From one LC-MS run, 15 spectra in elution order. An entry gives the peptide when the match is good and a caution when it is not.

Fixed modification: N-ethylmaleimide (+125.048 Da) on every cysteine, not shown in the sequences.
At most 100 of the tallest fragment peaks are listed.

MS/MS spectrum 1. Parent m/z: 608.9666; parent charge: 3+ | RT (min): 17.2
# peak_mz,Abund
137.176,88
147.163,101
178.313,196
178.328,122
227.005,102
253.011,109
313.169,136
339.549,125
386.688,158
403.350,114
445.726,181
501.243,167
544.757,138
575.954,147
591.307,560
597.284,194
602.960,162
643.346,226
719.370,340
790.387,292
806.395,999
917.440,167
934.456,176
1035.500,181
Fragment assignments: b6-18^2 313.17, b7-18^2 386.69, b9-18^2 501.24, b10-18^2 544.76, y5 591.31, p-18^3 602.96, b6 643.35, y6 719.37, b7 790.39, y7 806.40, y8 934.46, y9 1035.50
Call: LRTQGSM(ox)TQSQSEISR
Chance of being right: 0.90
PTMs: oxidation on M7; Matched intensity: 68%; Bonds covered: 6 of 15; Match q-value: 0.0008

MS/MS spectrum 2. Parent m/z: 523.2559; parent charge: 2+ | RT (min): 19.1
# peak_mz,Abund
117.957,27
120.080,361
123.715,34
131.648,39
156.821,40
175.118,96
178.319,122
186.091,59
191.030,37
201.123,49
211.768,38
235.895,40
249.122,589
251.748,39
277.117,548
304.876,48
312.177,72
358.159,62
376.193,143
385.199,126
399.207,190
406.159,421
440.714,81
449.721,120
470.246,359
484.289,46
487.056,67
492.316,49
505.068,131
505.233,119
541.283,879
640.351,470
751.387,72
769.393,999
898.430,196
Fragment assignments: immonium F 120.08, y1 175.12, a2 249.12, b2 277.12, y2 312.18, internal EEV 358.16, y7-18^2 376.19, y7^2 385.20, y3 399.21, b3 406.16, y8-18^2 440.71, y8^2 449.72, y4 470.25, b4 505.23, y5 541.28, y6 640.35, y7-18 751.39, y7 769.39, y8 898.43
Call: FEEVAASHR
Chance of being right: 0.99
PTMs: none; Matched intensity: 87%; Bonds covered: 8 of 8; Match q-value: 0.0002; Protein: Proteophosphoglycan ppg4 (FGENESH: predicted gene_1.732, A0A0K3CCI4); Protein's organism: Rhodotorula toruloides

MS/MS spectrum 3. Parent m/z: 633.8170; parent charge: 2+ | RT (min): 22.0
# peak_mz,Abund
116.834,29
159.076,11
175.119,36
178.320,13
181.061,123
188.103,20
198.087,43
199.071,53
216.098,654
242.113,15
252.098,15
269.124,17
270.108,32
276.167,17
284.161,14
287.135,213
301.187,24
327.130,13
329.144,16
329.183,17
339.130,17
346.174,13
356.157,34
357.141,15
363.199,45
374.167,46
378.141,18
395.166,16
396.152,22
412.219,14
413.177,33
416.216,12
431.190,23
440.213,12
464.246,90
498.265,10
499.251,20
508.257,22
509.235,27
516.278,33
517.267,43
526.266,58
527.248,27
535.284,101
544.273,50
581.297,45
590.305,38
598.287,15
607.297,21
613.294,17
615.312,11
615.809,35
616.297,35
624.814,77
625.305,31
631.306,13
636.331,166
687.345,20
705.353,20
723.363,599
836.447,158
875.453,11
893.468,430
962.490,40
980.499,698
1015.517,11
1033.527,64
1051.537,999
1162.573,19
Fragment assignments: internal AS 159.08, y1 175.12, a2 188.10, b2-18 198.09, b2-17 199.07, b2 216.10, b3-18 269.12, b3-17 270.11, y2 276.17, b3 287.14, internal ASGL 329.18, y3-17 346.17, b4-18 356.16, b4-17 357.14, y3 363.20, b4 374.17, b5-18 413.18, b5 431.19, y4 464.25, a6 516.28, y5-18 517.27, b6-17 527.25, y5 535.28, b6 544.27, y12-18^2 581.30, y12^2 590.31, b7-18 613.29, p-18^2 624.81, p-17^2 625.31, b7 631.31, y6 636.33, y7-18 705.35, y7 723.36, y8 836.45, y9-18 875.45, y9 893.47, y10-18 962.49, y10 980.50, y11-18 1033.53, y11 1051.54, y12-17 1162.57
Call: SQASGLSTATSTR
Chance of being right: 0.99
PTMs: none; Matched intensity: 89%; Bonds covered: 12 of 12; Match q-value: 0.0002

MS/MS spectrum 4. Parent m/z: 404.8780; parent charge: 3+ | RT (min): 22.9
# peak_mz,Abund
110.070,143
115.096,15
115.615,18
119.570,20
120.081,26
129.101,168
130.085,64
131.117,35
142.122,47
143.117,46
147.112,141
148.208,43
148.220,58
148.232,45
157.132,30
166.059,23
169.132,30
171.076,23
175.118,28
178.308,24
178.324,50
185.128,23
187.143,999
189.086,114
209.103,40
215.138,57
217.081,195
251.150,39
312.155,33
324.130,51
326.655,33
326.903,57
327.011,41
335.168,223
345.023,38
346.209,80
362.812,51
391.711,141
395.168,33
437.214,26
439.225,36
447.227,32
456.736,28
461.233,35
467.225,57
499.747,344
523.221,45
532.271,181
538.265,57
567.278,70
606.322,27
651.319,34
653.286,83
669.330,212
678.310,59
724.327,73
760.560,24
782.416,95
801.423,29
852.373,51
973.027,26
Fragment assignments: immonium H 110.07, y1-18 129.10, y1-17 130.09, y1 147.11, a2 187.14, internal SE-28 189.09, internal HA 209.10, b2 215.14, internal SE 217.08, internal IH 251.15, internal HAD 324.13, y6-17^2 326.66, y6^2 335.17, y3 346.21, y7^2 391.71, internal HADA 395.17, internal IHAD 437.21, y8-18^2 447.23, y4 461.23, internal SEIH 467.23, y9^2 499.75, y5 532.27, y6-18 651.32, y6 669.33, y7 782.42
Call: TISEIHADAQK
Chance of being right: 0.99
PTMs: none; Matched intensity: 71%; Bonds covered: 7 of 10; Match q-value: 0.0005

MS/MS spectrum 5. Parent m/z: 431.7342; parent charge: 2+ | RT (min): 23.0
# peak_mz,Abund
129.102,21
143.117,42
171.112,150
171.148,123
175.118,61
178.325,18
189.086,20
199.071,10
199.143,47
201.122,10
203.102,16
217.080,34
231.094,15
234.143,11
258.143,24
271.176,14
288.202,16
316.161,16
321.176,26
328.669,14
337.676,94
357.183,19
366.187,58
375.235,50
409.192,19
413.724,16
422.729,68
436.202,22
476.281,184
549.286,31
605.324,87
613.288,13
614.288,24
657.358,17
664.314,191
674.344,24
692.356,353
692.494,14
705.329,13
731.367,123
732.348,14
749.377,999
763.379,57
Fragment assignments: a2 143.12, b2 171.11, y1 175.12, internal TS 189.09, internal SE-18 199.07, internal SL 201.12, internal SE 217.08, b3 258.14, y2-17 271.18, y2 288.20, y6-18^2 337.68, y7-18^2 366.19, y3 375.24, p-18^2 422.73, y4 476.28, y5 605.32, y6-18 674.34, y6 692.36, y7-18 731.37, y7-17 732.35, y7 749.38
Call: IGSETSLR
Chance of being right: 0.99
PTMs: none; Matched intensity: 77%; Bonds covered: 7 of 7; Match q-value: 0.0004

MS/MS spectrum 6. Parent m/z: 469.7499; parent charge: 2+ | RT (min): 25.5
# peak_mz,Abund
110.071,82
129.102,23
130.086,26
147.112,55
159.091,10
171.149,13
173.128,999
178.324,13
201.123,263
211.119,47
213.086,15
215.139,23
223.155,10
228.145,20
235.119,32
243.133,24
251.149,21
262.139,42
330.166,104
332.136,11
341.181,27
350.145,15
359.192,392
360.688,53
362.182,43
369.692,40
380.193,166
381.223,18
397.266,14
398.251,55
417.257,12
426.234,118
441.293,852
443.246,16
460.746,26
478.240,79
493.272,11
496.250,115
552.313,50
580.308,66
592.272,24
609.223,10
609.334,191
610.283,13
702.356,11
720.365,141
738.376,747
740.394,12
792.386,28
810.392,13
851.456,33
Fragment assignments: immonium H 110.07, y1-18 129.10, y1-17 130.09, y1 147.11, a2 173.13, b2 201.12, internal PD 213.09, internal LE-28 215.14, internal LH-28 223.16, internal HP 235.12, internal LE 243.13, internal LH 251.15, y2 262.14, b3 330.17, y3-18 341.18, internal HPD 350.15, y3 359.19, y6-18^2 360.69, internal ELH-18 362.18, y6^2 369.69, internal ELH 380.19, y7^2 426.23, b4 443.25, p-18^2 460.75, y4-18 478.24, internal LELH 493.27, y4 496.25, a5 552.31, b5 580.31, y5 609.33, y6-18 720.37, y6 738.38, b7 792.39, y7 851.46
Call: SLELHPDK
Chance of being right: 0.99
PTMs: none; Matched intensity: 78%; Bonds covered: 7 of 7; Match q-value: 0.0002

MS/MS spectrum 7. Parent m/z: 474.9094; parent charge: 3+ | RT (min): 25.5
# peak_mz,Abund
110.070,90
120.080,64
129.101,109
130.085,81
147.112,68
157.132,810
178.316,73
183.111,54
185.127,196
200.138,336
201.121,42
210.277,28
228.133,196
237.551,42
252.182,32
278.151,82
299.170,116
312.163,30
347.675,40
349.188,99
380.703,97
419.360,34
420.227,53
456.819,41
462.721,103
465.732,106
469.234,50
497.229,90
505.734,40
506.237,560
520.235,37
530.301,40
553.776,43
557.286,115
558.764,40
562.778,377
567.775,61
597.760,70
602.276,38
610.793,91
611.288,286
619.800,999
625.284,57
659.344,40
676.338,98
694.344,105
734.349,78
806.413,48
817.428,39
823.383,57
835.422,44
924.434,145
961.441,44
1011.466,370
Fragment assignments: immonium H 110.07, y1-18 129.10, y1-17 130.09, y1 147.11, a2 157.13, internal LS-18 183.11, b2 185.13, internal LN-28 200.14, internal LS 201.12, internal LN 228.13, y2 278.15, b3 299.17, y6^2 347.68, y3 349.19, y4 420.23, y8^2 462.72, p-17^3 469.23, y9-18^2 497.23, y9^2 506.24, y10-18^2 553.78, y5 557.29, y10^2 562.78, y11-18^2 610.79, y11-17^2 611.29, y11^2 619.80, y12^2 676.34, y6 694.34, y7 823.38, y8 924.43, y9 1011.47
Call: ALNLSTEHHAAMK
Chance of being right: 0.99
PTMs: none; Matched intensity: 83%; Bonds covered: 12 of 12; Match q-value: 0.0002

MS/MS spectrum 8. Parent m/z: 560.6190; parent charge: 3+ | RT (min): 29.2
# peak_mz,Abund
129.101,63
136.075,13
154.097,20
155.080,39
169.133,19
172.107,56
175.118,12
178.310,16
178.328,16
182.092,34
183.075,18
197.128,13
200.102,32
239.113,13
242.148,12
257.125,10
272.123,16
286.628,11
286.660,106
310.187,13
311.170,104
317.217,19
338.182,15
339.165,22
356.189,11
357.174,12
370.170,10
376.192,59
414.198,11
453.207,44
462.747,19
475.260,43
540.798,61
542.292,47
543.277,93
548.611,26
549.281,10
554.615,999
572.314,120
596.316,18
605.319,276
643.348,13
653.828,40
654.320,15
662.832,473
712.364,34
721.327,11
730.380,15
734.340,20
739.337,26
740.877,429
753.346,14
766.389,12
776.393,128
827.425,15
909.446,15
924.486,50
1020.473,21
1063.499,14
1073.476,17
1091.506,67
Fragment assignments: internal PV-28 169.13, a2 172.11, y1 175.12, b2-18 182.09, b2-17 183.08, internal PV 197.13, b2 200.10, b3-18 239.11, b3 257.13, internal GVD 272.12, y6^2 286.66, internal PVGG 311.17, b4-18 338.18, b4-17 339.17, b4 356.19, b7-17^2 370.17, y4 376.19, b5-18 453.21, y10^2 462.75, y5 475.26, y11^2 540.80, p-18^3 554.62, y6 572.31, y12-18^2 596.32, y12^2 605.32, y7 643.35, y13-18^2 653.83, y13-17^2 654.32, y13^2 662.83, y14^2 712.36, y8 730.38, b7-17 739.34, y15^2 740.88, y16^2 776.39, y10 924.49, b10-17 1020.47, b11-17 1091.51
Call: QAGVDERPPSAPVGGSR
Chance of being right: 0.99
PTMs: none; Matched intensity: 86%; Bonds covered: 13 of 16; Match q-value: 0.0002

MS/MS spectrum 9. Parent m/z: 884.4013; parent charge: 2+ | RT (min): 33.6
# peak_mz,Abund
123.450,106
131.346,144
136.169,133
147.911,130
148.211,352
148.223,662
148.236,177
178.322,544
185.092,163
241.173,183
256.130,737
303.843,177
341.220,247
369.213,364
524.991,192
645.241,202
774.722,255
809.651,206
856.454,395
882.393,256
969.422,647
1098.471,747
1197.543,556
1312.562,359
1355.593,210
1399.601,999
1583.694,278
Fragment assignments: b2 185.09, b3 256.13, a4 341.22, b4 369.21, y10 882.39, y11 969.42, y12 1098.47, y13 1197.54, y14 1312.56, y15 1399.60, y17 1583.69
Call: SPAISDVESSASGSGSSSR
Chance of being right: 0.90
PTMs: none; Matched intensity: 57%; Bonds covered: 8 of 18; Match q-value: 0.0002

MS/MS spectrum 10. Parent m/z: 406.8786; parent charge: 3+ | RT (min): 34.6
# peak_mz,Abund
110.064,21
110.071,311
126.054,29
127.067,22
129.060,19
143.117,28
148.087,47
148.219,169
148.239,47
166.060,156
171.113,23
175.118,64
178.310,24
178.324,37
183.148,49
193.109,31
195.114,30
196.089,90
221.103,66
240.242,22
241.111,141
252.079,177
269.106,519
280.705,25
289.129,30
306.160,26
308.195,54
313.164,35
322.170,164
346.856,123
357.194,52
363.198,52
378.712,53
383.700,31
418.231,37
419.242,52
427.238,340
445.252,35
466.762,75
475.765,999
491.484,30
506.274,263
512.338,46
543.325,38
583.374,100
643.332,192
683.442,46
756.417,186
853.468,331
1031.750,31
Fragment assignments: immonium H 110.07, y1 175.12, internal PP 195.11, a2 241.11, b2 269.11, y2-17 289.13, y2 306.16, internal PPL 308.20, y5-18^2 313.16, y5^2 322.17, y9^3 363.20, y6^2 378.71, y7-18^2 418.23, y3 419.24, y7^2 427.24, internal HPPL 445.25, y8-18^2 466.76, y8^2 475.77, y4 506.27, y5 643.33, y6 756.42, y7 853.47
Call: MHPPLHSLMR
Chance of being right: 0.99
PTMs: none; Matched intensity: 72%; Bonds covered: 9 of 9; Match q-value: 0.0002

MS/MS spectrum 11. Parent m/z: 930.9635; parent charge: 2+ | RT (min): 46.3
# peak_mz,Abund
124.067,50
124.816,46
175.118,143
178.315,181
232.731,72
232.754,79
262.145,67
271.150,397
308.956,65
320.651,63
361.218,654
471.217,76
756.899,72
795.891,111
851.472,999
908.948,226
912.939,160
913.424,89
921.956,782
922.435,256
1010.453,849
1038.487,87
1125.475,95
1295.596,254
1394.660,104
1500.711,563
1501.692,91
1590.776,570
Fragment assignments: y1 175.12, b3 271.15, y3 361.22, y16^2 795.89, b9 851.47, p-18^2 921.96, y10 1010.45, y11 1125.48, y13 1295.60, y14 1394.66, b16 1500.71, y16 1590.78
Call: GGRPVVGLDMGGTSTDVSR
Chance of being right: 0.90
PTMs: none; Matched intensity: 77%; Bonds covered: 7 of 18; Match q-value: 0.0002

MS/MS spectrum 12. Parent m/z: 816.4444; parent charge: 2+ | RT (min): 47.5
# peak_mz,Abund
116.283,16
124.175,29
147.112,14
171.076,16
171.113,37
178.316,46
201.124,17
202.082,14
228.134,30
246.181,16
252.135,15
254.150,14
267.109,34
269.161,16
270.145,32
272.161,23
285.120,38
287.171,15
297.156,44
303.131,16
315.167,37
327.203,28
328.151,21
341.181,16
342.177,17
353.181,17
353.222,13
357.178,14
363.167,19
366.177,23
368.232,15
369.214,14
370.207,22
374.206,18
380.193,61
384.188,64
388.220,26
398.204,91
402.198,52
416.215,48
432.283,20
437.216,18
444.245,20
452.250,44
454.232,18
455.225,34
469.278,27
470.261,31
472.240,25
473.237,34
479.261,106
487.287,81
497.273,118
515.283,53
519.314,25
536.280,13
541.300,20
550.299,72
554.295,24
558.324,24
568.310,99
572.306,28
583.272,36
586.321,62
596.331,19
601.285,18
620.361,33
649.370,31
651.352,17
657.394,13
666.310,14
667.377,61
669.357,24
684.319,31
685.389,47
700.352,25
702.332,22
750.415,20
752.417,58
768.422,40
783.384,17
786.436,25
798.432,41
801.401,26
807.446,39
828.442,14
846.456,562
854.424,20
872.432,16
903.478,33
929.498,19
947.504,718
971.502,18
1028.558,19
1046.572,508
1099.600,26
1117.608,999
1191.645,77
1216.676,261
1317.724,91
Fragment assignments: y1 147.11, b2 171.11, internal TV 201.12, internal GGS 202.08, b3 228.13, y2 246.18, internal TVA-18 254.15, internal TVA 272.16, a4 287.17, b4-18 297.16, internal GGST 303.13, b4 315.17, internal TPE 328.15, internal AVTP 369.21, a5 388.22, b5-18 398.20, b5 416.22, y4 432.28, a6 487.29, b6-18 497.27, b6 515.28, y5 519.31, y11-18^2 550.30, a7 558.32, b7-18 568.31, b7 586.32, internal PETSSV 601.29, y6 620.36, a8 657.39, b8-18 667.38, b8 685.39, b9-18 768.42, b9 786.44, p-18^2 807.45, y8-18 828.44, y8 846.46, y9-18 929.50, y9 947.50, y10-18 1028.56, y10 1046.57, y11-18 1099.60, y11 1117.61, y12 1216.68, y13 1317.72
Call: LGGSTVAVTPETSSVVK
Chance of being right: 0.99
PTMs: none; Matched intensity: 74%; Bonds covered: 13 of 16; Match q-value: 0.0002

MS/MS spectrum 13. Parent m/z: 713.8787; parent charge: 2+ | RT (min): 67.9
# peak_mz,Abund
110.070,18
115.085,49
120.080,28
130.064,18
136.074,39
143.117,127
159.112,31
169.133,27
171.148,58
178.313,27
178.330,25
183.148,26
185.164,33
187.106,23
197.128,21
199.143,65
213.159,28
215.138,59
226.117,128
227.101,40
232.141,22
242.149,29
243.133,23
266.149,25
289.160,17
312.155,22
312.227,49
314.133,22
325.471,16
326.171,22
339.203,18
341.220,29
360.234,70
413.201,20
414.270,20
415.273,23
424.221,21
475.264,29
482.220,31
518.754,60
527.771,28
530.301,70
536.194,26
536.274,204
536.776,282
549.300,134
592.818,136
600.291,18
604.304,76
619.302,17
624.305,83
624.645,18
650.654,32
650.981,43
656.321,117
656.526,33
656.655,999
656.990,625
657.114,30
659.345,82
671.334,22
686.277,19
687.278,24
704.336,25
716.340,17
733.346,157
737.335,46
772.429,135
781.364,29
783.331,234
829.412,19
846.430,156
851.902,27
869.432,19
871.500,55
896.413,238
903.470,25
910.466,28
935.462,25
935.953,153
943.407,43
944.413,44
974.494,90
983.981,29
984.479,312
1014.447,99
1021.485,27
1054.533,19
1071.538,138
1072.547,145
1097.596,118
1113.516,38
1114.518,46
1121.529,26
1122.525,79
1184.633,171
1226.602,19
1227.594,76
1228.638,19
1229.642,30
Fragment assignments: a2 215.14, y2 232.14, b2 243.13, y3 289.16, b3-18 312.16, y6 530.30, y11^2 549.30, y12^2 592.82, y7 659.35, y8 772.43, y9 871.50, y11 1097.60, y12 1184.63
Call: EISPEVIEGIAGGR
Chance of being right: 0.90
PTMs: none; Matched intensity: 14%; Bonds covered: 8 of 13; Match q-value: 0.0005

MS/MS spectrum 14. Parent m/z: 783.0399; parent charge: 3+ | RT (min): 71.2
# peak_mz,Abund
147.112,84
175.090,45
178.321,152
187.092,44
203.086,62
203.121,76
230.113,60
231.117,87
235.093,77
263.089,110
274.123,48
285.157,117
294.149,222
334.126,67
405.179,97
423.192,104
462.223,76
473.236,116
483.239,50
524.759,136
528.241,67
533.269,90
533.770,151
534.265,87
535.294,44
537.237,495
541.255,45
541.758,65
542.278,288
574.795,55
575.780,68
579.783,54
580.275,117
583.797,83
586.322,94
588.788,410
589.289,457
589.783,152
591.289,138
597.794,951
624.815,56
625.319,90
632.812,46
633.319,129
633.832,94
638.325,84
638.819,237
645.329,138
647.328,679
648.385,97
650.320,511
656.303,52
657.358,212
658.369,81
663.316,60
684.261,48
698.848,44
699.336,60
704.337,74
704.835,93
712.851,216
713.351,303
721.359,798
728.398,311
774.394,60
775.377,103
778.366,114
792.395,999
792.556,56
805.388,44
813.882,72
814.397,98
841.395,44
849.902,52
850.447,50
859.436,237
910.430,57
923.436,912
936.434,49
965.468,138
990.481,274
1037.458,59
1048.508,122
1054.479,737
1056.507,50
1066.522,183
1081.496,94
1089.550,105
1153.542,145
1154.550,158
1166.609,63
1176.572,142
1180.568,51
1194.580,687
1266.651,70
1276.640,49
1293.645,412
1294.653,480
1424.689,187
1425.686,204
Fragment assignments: y1 147.11, internal MA-28 175.09, internal MA 203.09, internal VM-28 203.12, internal TQ 230.11, internal VM 231.12, internal MM-28 235.09, internal MM 263.09, internal MAA 274.12, b3 285.16, y2 294.15, internal MMA 334.13, y3-18 405.18, y3 423.19, y8^2 462.22, y4-64 473.24, b9^2 483.24, b10-18^2 524.76, b10^2 533.77, y4 537.24, y5-64 586.32, b11-18^2 588.79, b11-18^2+i 589.29, b11^2 597.79, b12-18^2 638.33, b12-17^2 638.82, b12^2 647.33, b6 648.39, y5 650.32, y6-64 657.36, y6-17 704.34, b13^2 712.85, b13^2+i 713.35, y6 721.36, y7-64 728.40, y7-18 774.39, y7-17 775.38, b14^2 778.37, y7 792.40, b15^2 813.88, b8 850.45, y8-64 859.44, y8 923.44, b9 965.47, y9-64 990.48, y9-17 1037.46, b10-18 1048.51, y9 1054.48, b10 1066.52, y10-64 1089.55, y10 1153.54, y10+i 1154.55, b11-18 1176.57, b11 1194.58, b12 1293.65, b12+i 1294.65, b13 1424.69, b13+i 1425.69
Call: LGNLLHSDDTQVMMAALNEM(ox)K
Chance of being right: 0.99
PTMs: oxidation on M20; Matched intensity: 81%; Bonds covered: 15 of 20; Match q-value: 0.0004

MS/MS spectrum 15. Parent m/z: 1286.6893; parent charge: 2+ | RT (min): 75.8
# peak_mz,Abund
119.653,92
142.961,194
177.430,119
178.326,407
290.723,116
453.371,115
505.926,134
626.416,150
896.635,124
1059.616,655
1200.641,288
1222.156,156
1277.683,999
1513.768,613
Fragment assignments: y6 626.42, y11 1059.62, b10 1200.64, y23^2 1222.16, p-18^2 1277.68, b13 1513.77
Call: ERPNLVQVTYPTDGVYGGPLLGVK
Chance of being right: 0.60
Close rivals: something unlisted, probability 0.40

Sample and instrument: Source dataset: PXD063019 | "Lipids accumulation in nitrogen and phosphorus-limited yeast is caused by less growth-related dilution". Species listed for the study: Yarrowia lipolytica and Rhodotorula toruloides. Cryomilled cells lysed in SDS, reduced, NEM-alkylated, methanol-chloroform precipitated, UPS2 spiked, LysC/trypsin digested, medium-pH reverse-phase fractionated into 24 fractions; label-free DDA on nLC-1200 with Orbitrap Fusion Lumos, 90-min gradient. Sample details: strain: IFO0880; material: cells; method: label-free data-dependent acquisition, Orbitrap Fusion Lumos. For digestion, trypsin was used. Fragmentation type: HCD.